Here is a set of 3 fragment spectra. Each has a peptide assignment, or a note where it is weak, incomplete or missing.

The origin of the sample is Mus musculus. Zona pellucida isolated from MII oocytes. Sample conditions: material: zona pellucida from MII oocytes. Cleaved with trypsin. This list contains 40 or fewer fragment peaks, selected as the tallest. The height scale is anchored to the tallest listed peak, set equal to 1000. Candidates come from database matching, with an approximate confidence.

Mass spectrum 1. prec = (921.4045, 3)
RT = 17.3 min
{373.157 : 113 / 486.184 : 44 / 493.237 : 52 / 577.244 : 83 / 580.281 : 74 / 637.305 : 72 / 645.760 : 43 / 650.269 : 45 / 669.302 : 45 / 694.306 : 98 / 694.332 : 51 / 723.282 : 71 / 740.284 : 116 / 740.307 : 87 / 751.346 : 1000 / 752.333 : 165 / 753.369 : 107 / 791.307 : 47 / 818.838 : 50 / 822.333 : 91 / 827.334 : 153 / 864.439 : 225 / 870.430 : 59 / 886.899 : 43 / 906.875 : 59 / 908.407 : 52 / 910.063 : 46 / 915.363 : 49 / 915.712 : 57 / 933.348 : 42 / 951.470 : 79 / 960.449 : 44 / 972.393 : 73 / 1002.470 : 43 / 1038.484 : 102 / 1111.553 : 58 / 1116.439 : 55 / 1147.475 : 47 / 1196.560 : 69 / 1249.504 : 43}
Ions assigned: y6 at 580.281, y7 at 637.305, y8 at 694.332, y9 at 751.346, y10 at 864.439, y11 at 951.470, y12 at 1038.484, y14 at 1196.560, y22 2+ at 886.899, b7 at 577.244, b8 at 740.307, b9 at 827.334, b10-H2O at 972.393, precursor-NH3 3+ at 915.712
What it could be:
- (+57.02)-GGGGSFGYSYGGGSGGGFSASSLGGGFGGGSR - 0.35

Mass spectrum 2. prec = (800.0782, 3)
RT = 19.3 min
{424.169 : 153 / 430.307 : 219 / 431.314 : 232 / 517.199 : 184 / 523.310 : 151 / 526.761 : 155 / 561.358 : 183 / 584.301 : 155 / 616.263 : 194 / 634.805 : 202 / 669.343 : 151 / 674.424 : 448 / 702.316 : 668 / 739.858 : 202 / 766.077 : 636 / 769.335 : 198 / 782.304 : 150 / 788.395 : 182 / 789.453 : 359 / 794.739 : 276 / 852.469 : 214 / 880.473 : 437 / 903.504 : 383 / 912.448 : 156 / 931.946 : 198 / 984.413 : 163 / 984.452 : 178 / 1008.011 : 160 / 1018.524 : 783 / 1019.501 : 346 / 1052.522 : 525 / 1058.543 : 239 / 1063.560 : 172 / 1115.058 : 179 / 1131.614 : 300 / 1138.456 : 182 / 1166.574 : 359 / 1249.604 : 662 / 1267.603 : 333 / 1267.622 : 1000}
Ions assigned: y15 2+ at 880.473, b8 at 1019.501, b9 at 1166.574
What it could be:
- YETELNLRM(+15.99)SVEADINGLRR isolated at M+3 - 0.55

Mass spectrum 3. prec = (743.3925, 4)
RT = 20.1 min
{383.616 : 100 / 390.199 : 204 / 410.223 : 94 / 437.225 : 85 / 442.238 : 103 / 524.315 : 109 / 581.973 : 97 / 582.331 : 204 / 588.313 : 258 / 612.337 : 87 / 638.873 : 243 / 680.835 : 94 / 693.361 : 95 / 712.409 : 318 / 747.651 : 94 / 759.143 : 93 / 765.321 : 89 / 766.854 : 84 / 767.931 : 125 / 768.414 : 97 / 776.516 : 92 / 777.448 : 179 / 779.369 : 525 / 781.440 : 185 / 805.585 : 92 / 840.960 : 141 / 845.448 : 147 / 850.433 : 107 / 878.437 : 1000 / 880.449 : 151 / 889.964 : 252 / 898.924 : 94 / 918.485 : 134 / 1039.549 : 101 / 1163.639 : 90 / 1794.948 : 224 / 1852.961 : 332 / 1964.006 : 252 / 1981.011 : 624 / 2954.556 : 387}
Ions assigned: y10 2+ at 582.331, y11 2+ at 638.873, y12 2+ at 712.409, y14 2+ at 840.960, y15 at 1794.948, y17 at 1981.011, y22 3+ at 845.448, y13-NH3 2+ at 767.931, y17-NH3 at 1964.006
What it could be:
- LGEHNINVLEGNEQFIDAANIIKH(+57.02)PK - 0.15
- LGEHNINVLEGNEQFIDAANIIK(+57.02)HPK - 0.10
- LGEHNINVLEGNEQFID(+57.02)AANIIKHPK - 0.10
The peaks do not settle the modification site.